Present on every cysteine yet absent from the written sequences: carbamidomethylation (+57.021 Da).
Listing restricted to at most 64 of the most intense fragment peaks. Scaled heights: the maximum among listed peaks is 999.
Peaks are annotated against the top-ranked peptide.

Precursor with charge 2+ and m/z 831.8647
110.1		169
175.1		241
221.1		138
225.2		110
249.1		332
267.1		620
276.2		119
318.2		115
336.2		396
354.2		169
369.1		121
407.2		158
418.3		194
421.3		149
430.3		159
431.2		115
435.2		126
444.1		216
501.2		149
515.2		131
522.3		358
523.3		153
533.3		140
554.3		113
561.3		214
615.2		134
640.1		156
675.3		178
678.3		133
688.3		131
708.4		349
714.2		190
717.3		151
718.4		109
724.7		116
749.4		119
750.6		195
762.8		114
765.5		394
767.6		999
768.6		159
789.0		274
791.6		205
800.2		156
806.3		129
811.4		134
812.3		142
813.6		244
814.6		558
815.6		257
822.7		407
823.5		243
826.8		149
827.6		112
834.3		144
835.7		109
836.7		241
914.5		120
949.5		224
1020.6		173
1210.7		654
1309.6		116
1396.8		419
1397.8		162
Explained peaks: 421.3 is y4, 522.3 is y5, 708.4 is y7, 949.5 is y9, 1210.7 is y11, 1309.6 is y12, 1396.8 is y13, 767.6 is y14^2, 267.1 is b2, 354.2 is b3, 554.3 is b5, 714.2 is b6, 827.6 is b7, 249.1 is b2-18, 336.2 is b3-18, 435.2 is b4-18, 822.7 is precursor-18^2, 110.1 is imm H, 523.3 is y5 13C, 1397.8 is y13 13C
Peptide candidates:
* EHSVTCIQGETGCGK (0.99)
Mods: only the fixed ones
Chemical formula: C65H107N21O26S2
Calculated mass: 1661.7138 Da
Error: +0.7 ppm
Backbone bonds with an ion: 10 of 14
Protein match: Helicase associated domain (Ha2) protein (TGME49_318440, A0A125YMN8)
Protein positions: 296-310
Measured neutral mass: 1661.715 Da
Residues whose order the peaks leave open: G9-E10, G12-K15

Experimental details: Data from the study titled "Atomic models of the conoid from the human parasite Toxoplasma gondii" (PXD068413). Sample: Toxoplasma gondii. enzyme=trypsin. The instrument was Orbitrap Eclipse. Fragments were measured at unit resolution, so match them within 0.5 m/z.